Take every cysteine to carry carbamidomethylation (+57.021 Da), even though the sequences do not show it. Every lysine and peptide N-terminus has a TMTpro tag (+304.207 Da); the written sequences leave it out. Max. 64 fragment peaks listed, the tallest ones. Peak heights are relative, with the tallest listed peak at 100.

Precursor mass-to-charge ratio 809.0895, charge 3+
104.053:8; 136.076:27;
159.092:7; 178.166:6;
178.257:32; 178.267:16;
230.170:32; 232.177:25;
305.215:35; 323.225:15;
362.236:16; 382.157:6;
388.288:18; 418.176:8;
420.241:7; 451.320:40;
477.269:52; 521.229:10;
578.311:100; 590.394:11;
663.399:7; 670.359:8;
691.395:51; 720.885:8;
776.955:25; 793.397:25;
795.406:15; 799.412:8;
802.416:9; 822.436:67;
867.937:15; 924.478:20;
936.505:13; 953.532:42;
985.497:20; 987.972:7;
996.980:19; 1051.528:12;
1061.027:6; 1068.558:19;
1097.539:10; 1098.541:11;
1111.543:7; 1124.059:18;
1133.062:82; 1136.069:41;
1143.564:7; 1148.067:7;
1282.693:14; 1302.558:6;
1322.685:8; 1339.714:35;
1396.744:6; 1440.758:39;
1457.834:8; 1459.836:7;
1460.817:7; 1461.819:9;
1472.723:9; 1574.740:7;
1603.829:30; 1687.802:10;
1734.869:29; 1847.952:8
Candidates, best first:
#1 GTDIMYTGTLDCWRK | almost certain, 99%
Molecular formula: C94[13C]14H171N23[15N]4O31S2; Mass error: +1.6 ppm; Explained intensity: 60%; Backbone bonds with an ion: 10 of 14; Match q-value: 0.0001; Organism: Mus musculus; Observed mass: 2424.247 Da; Stretches of unproven order: T2-D3, T9-L10, C12-R14
Ion assignments:
451.320 → y1
953.532 → y4
477.269 → y4²⁺
1068.558 → y5
1282.693 → y7
1339.714 → y8
670.359 → y8²⁺
1440.758 → y9
720.885 → y9²⁺
1603.829 → y10
802.416 → y10²⁺
1734.869 → y11
867.937 → y11²⁺
1847.952 → y12
924.478 → y12²⁺
362.236 → b1
578.311 → b3
691.395 → b4
822.436 → b5
985.497 → b6
1143.564 → b8
1472.723 → b11
987.972 → b14²⁺
590.394 → y2-NH3
936.505 → y4-NH3
1051.528 → y5-NH3
1322.685 → y8-NH3
663.399 → a4
104.053 → imm M
136.076 → imm Y
159.092 → imm W
305.215 → tag ion

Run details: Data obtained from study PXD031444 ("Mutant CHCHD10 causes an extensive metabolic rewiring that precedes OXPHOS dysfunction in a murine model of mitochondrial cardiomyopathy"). The biological material was derived from Mus musculus. Sample details: material: heart. Enzyme: trypsin. Instrument and fragmentation method: Orbitrap Fusion Lumos, HCD.